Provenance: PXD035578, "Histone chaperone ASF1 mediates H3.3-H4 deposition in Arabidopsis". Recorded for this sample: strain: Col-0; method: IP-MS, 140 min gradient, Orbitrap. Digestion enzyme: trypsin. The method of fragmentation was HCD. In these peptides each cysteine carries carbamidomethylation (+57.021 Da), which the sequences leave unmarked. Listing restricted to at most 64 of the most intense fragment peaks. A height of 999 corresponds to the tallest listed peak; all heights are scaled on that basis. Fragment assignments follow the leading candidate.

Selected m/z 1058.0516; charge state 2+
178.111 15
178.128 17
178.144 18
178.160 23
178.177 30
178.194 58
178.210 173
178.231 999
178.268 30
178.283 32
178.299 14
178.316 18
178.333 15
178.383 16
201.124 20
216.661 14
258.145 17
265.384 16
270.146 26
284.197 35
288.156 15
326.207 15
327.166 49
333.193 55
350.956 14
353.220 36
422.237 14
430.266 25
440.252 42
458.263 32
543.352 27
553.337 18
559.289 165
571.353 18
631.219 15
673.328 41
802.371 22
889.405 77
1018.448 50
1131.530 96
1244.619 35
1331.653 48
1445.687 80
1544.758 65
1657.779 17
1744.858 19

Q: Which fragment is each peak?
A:
y2: 333.193
y4: 559.289
y5: 673.328
y6: 802.371
y7: 889.405
y8: 1018.448
y9: 1131.530
y10: 1244.619
y11: 1331.653
y12: 1445.687
y13: 1544.758
y15: 1744.858
b3: 284.197
b5: 458.263
b4-H2O: 353.220
b5-H2O: 440.252
b6-H2O: 553.337
a5: 430.266
int(GLS): 258.145
int(LSS-H2O): 270.146
int(LSS): 288.156

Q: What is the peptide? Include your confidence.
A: LGLSSIVNSIIESENPEWK (high, 99%)

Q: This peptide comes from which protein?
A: Ribosome biogenesis protein WDR12 homolog (WDR12, Q9LF27), residues 40 to 58; the same sequence is also encoded elsewhere (other genes: 2).